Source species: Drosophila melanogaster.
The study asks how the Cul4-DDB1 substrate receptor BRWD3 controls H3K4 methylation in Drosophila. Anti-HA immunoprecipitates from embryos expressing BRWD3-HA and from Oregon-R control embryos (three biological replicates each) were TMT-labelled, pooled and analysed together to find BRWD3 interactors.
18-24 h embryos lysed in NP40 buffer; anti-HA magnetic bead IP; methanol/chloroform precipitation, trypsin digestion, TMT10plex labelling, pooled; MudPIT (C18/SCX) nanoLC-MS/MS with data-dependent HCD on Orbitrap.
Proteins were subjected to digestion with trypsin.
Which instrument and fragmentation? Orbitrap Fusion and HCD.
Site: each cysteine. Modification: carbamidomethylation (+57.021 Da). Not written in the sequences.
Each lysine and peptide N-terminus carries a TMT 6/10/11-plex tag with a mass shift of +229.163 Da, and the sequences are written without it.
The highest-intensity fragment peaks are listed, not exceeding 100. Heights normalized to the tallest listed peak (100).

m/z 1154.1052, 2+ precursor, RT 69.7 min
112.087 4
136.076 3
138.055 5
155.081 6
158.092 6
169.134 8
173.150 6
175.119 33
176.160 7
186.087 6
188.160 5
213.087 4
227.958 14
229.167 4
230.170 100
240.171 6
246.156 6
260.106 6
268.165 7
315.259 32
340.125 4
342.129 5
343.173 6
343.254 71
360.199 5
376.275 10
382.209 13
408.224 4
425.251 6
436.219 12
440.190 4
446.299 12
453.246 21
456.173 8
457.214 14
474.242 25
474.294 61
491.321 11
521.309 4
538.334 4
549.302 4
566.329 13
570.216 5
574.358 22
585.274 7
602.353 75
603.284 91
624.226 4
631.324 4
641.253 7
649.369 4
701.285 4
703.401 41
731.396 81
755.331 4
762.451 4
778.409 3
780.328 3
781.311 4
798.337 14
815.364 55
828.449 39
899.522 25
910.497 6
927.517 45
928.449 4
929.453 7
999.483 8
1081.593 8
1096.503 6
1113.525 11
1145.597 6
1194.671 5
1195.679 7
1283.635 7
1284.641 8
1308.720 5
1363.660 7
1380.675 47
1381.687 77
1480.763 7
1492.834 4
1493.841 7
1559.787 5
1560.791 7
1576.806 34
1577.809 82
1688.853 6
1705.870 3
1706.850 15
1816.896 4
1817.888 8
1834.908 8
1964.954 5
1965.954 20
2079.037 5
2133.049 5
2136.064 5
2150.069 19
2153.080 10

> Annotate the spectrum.
m/z 175.119: y(1)
m/z 246.156: y(2)
m/z 360.199: y(3)
m/z 474.242: y(4)
m/z 603.284: y(5)
m/z 815.364: y(7)
m/z 928.449: y(8)
m/z 999.483: y(9)
m/z 1113.525: y(10)
m/z 1283.635: y(12)
m/z 1380.675: y(13)
m/z 1576.806: y(15)
m/z 1964.954: y(18)
m/z 343.254: b(1)
m/z 474.294: b(2)
m/z 602.353: b(3)
m/z 731.396: b(4)
m/z 828.449: b(5)
m/z 927.517: b(6)
m/z 1081.593: b(8)
m/z 1194.671: b(9)
m/z 1308.720: b(10)
m/z 1492.834: b(12)
m/z 158.092: y(1)-17
m/z 343.173: y(3)-17
m/z 457.214: y(4)-17
m/z 585.274: y(5)-18
m/z 701.285: y(6)-17
m/z 798.337: y(7)-17
m/z 1096.503: y(10)-17
m/z 1363.660: y(13)-17
m/z 1559.787: y(15)-17
m/z 1816.896: y(17)-17
m/z 910.497: b(6)-17
m/z 315.259: a(1)
m/z 446.299: a(2)
m/z 574.358: a(3)
m/z 703.401: a(4)
m/z 899.522: a(6)
m/z 1145.597: p-17(2+)
m/z 155.081: int(PG)
m/z 186.087: int(NA)
m/z 213.087: int(PD)
m/z 260.106: int(MQ)
m/z 268.165: int(PGI)
m/z 342.129: int(PDE)
m/z 382.209: int(PGIN)
m/z 453.246: int(PGINA)
m/z 456.173: int(PDEN)
m/z 566.329: int(PGINAI)
m/z 570.216: int(PDENN)
m/z 641.253: int(PDENNA)
m/z 112.087: imm. R-17
m/z 230.170: cleaved tag
m/z 1284.641: y(12) M+1
m/z 1381.687: y(13) M+1
m/z 1493.841: b(12) M+1
m/z 1560.791: y(15)-17 M+1
m/z 1817.888: y(17)-17 M+1

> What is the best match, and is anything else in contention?
- LMQEPVPGINAIPDENNAR (very strong)

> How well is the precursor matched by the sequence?
By calculation the m/z is 1154.1019, which means an error of +2.9 ppm.

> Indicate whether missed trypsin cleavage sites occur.
Missed cleavages: none.